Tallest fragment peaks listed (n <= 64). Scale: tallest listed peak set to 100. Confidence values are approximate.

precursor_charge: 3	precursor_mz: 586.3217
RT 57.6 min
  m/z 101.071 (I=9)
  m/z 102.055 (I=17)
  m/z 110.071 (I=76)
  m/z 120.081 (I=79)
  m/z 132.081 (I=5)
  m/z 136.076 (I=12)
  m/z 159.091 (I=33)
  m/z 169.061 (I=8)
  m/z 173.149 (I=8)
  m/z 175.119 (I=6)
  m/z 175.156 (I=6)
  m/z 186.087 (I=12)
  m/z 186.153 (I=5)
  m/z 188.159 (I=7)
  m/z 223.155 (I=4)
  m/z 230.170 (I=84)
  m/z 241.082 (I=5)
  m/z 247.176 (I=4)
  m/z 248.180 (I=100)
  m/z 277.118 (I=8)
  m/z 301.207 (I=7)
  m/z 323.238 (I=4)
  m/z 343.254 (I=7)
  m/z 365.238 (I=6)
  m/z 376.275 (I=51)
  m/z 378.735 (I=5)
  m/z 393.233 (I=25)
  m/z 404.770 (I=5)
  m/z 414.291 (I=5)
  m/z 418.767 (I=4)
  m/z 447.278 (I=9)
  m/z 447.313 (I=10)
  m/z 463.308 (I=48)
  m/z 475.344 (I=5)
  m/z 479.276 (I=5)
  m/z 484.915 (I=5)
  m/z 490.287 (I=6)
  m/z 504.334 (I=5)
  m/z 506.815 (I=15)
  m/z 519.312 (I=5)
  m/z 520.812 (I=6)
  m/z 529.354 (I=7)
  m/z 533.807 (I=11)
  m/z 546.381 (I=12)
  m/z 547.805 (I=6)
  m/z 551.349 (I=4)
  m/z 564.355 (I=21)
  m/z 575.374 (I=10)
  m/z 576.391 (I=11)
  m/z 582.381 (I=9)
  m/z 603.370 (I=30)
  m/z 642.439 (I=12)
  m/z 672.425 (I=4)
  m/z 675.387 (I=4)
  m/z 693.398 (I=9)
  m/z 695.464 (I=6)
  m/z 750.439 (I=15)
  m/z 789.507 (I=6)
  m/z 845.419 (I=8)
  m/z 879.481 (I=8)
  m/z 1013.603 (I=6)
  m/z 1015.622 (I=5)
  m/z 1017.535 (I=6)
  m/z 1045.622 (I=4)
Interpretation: [TMT6plex]-YPIFEGQETSK[TMT6plex] [confident]
Modifications: a TMT 6/10/11-plex tag on the N-terminus and a TMT 6/10/11-plex tag on K11
Matched intensity: 46%
Protein: Glycine--tRNA ligase (GARS1, A0A669F843)
Protein positions: 771-781
Species: Oreochromis niloticus
Neutral mass: 1755.943 Da
Residues whose order the peaks leave open: G6-Q7
Annotated peaks:
immonium Q	101.071
immonium E	102.055
immonium F	120.081
immonium Y	136.076
y2-H2O^2+	223.155
tag ion	230.170
a1	365.238
y1	376.275
b1	393.233
y2	463.308
b2	490.287
y3	564.355
a3	575.374
b3	603.370
y4-H2O	675.387
y4	693.398
b4	750.439
b5	879.481

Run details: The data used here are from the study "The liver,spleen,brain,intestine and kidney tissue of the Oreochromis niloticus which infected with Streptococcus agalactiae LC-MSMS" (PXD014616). This sample is of Oreochromis niloticus niloticus origin. Recorded for this sample: fraction: 10. Digestion of the proteins employed trypsin. Spectra were recorded on Q Exactive using HCD fragmentation.